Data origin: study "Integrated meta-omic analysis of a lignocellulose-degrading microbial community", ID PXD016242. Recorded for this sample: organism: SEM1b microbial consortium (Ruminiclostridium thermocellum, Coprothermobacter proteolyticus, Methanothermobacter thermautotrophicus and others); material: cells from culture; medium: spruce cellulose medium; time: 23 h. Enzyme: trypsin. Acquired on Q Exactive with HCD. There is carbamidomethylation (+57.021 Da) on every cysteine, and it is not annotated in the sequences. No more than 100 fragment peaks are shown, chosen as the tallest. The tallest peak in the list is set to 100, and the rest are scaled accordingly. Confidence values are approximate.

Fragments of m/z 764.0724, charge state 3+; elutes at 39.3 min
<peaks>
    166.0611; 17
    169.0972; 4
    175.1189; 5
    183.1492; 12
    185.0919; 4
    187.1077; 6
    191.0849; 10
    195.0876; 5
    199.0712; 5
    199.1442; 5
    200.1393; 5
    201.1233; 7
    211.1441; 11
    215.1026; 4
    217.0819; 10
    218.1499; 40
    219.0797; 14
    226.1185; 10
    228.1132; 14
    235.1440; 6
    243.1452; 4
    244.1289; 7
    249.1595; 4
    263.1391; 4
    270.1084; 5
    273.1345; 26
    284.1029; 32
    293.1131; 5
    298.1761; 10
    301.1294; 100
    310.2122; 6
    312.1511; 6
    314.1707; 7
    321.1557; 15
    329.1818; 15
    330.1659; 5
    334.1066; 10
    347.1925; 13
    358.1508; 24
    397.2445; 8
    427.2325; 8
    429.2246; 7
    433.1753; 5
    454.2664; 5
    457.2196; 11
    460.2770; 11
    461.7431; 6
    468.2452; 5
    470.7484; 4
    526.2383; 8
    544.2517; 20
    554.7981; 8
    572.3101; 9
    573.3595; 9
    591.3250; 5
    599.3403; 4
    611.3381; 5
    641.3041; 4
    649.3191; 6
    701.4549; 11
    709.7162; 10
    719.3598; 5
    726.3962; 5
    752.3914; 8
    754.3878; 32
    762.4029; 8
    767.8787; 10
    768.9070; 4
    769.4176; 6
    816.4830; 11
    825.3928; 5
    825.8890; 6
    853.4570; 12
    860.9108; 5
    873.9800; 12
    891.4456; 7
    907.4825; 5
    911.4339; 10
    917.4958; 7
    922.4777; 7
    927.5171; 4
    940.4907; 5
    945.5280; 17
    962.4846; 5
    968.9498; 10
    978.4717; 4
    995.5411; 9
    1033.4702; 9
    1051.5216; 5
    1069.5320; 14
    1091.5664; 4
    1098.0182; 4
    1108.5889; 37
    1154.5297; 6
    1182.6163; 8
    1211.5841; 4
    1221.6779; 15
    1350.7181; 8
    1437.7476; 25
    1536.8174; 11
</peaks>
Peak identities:
internal VS-H2O	169.0972
internal PI-CO	183.1492
internal SP	185.0919
internal VS	187.1077
internal HG	195.0876
internal SQ(deam)-H2O	199.0712
y2-H2O	200.1393
y2-NH3	201.1233
internal PI	211.1441
internal SQ(deam)	217.0819
y2	218.1499
internal DK	244.1289
a2	273.1345
internal YE	293.1131
internal SPI	298.1761
b2	301.1294
internal PIV	310.2122
b6-H2O^2+	312.1511
internal IEA	314.1707
b6^2+	321.1557
y3-H2O	329.1818
y3-NH3	330.1659
y3	347.1925
b3	358.1508
internal VSPI	397.2445
b8^2+	427.2325
a4	429.2246
b4	457.2196
y4	460.2770
b9-H2O^2+	461.7431
b9^2+	470.7484
b5-H2O	526.2383
b5	544.2517
y9^2+	554.7981
y5	573.3595
y10^2+	611.3381
b6	641.3041
y6	701.4549
y19^3+	709.7162
a7	726.3962
b7	754.3878
y13^2+	768.9070
y7	816.4830
b8	853.4570
y15^2+	873.9800
y16^2+	917.4958
b9-H2O	922.4777
y8-H2O	927.5171
b9	940.4907
y8	945.5280
y18^2+	995.5411
b10-H2O	1051.5216
b10	1069.5320
y9-NH3	1091.5664
y9	1108.5889
b11	1182.6163
y10	1221.6779
y11	1350.7181
y12	1437.7476
y13	1536.8174
Shortlist:
- YHGVSPIVSQ(deam)LYEDKLIEAK, very strong
Modified residues: deamidation on Q10 | Theoretical neutral mass: 2289.1893 Da | Error: +2.7 ppm | Intensity explained: 71% | Order not shown by the fragments: A19-K20